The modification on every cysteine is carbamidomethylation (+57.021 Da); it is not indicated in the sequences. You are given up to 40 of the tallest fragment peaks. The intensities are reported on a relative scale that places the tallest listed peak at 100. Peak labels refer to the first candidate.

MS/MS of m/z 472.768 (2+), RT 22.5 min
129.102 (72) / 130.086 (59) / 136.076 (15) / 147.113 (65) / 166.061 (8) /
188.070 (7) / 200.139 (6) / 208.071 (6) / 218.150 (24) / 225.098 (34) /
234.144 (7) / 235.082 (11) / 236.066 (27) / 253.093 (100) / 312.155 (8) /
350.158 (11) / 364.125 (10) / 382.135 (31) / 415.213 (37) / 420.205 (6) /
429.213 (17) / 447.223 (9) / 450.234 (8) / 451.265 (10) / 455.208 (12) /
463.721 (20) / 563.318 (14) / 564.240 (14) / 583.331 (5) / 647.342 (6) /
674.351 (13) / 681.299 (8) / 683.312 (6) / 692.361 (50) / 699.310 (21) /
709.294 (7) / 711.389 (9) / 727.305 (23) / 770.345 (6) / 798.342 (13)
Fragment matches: 147.11 = y(1); 234.14 = y(2); 583.33 = b(5); 711.39 = b(6); 130.09 = y(1)-NH3; 129.10 = a(1); 200.14 = a(2)
Peptide candidates:
1) [+43.0058]-LARQAQSK (confidence 25%)

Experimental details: The sample analysed here came from Trichoplusia ni. Sample conditions: strain: High Five cells; material: purified recombinant human UBR4/KCMF1/CALM1 complex with copurified insect proteins; extract: HisTrap affinity and size-exclusion purification. Digestion enzyme: trypsin. For these measurements the instrument was Orbitrap Exploris 480 and fragmentation was done by HCD.